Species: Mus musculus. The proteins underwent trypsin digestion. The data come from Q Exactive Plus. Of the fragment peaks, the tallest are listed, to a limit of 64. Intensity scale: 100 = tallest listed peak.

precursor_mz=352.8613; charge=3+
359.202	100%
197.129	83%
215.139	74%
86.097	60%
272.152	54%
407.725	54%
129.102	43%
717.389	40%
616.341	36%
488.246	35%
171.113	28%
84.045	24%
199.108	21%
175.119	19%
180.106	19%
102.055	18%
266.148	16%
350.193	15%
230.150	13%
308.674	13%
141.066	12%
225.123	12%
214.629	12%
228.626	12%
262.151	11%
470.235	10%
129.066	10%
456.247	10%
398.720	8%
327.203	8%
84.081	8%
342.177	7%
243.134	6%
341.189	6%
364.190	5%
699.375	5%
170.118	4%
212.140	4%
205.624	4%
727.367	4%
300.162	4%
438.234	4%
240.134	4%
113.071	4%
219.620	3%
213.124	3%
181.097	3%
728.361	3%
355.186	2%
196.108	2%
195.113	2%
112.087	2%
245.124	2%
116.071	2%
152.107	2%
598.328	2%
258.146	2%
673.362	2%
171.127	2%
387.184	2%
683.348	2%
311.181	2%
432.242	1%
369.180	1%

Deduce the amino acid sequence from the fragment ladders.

Precursor m/z = 352.8613, charge = 3+, neutral mass = 1055.562 Da.

The y series goes from the C-terminus, and its starting value is water plus a proton (19.018):
y1 175.119: +156.101 = R
y2 262.151: +87.032 = S
y3 359.202: +97.051 = P
y4 488.246: +129.044 = E
y5 616.341: +128.095 = K
y6 717.389: +101.048 = T
Going from the last y ion to the whole peptide (MH+): 339.18 = an open gap

Sequence with mass gaps: (339.18 Da)TKEPSR.

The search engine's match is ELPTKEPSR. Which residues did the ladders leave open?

ELP weighs 339.179, for the gap of 339.18.
Its calculated mass is 1055.561 Da, and the precursor gives 1055.562.

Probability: 99%
Ion assignments: 84.045 -> imm. E-H2O, 84.081 -> imm. K-NH3, 86.097 -> imm. L/I, 102.055 -> a1, 112.087 -> imm. R-NH3, 171.113 -> int(PT-CO), 175.119 -> y1, 180.106 -> y3^2, 181.097 -> int(PT-H2O), 199.108 -> int(PT), 212.140 -> int(TK-H2O), 215.139 -> a2, 225.123 -> b2-H2O, 230.150 -> int(TK), 240.134 -> int(KE-H2O), 243.134 -> b2, 245.124 -> y2-NH3, 258.146 -> int(KE), 262.151 -> y2, 272.152 -> y7^3, 300.162 -> y5-NH3^2, 308.674 -> y5^2, 327.203 -> int(PTK), 341.189 -> y3-H2O, 342.177 -> y3-NH3, 350.193 -> y6-H2O^2, 359.202 -> y3, 398.720 -> y7-H2O^2, 407.725 -> y7^2, 456.247 -> int(PTKE), 470.235 -> y4-H2O, 488.246 -> y4, 598.328 -> y5-H2O, 616.341 -> y5, 699.375 -> y6-H2O, 717.389 -> y6